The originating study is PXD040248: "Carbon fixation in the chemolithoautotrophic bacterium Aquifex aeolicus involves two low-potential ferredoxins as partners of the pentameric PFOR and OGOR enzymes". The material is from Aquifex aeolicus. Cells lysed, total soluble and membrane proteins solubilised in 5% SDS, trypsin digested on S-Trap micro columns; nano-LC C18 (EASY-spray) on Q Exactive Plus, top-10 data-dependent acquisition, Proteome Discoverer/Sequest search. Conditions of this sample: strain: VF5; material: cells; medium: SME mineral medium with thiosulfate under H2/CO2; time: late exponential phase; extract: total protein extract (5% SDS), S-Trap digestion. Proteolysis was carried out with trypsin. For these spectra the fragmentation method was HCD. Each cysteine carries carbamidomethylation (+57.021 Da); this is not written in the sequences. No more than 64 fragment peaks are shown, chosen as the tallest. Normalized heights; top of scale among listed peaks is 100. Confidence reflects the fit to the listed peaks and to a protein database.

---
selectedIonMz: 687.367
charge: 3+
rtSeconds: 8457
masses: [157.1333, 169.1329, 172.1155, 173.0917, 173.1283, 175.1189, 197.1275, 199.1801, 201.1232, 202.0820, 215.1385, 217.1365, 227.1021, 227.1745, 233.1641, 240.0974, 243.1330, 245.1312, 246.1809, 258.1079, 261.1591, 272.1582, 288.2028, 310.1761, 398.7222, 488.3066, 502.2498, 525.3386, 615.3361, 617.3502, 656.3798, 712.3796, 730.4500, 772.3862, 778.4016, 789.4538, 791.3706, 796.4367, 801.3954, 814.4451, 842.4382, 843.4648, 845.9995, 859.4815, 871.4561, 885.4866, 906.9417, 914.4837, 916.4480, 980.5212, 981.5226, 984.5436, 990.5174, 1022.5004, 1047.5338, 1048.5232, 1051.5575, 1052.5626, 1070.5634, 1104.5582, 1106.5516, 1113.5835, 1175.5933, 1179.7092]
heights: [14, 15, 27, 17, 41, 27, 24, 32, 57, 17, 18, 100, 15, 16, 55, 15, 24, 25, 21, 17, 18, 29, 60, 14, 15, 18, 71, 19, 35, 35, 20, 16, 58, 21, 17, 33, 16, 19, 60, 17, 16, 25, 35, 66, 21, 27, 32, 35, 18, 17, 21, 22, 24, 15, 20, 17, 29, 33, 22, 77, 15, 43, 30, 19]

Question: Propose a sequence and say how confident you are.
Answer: SKPVIMASAAGGMEIEEIVK - 90%

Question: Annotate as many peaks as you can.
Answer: y2 at 246.1809, b8-H2O++ at 398.7222, y4 at 488.3066, b5 at 525.3386, y5 at 617.3502, b6 at 656.3798, b8-H2O at 796.4367, b8 at 814.4451, y7 at 859.4815, b9 at 885.4866, y8 at 990.5174, y9 at 1047.5338, b12-H2O at 1052.5626, b12 at 1070.5634, y10 at 1104.5582, y11 at 1175.5933
Likely also present: TAIENAASVAGTM[Oxidation]LTAEALIADLPEEK [z=4] - b2 at 173.0917, y4 at 502.2498, y5 at 615.3361, y7 at 801.3954, y8 at 914.4837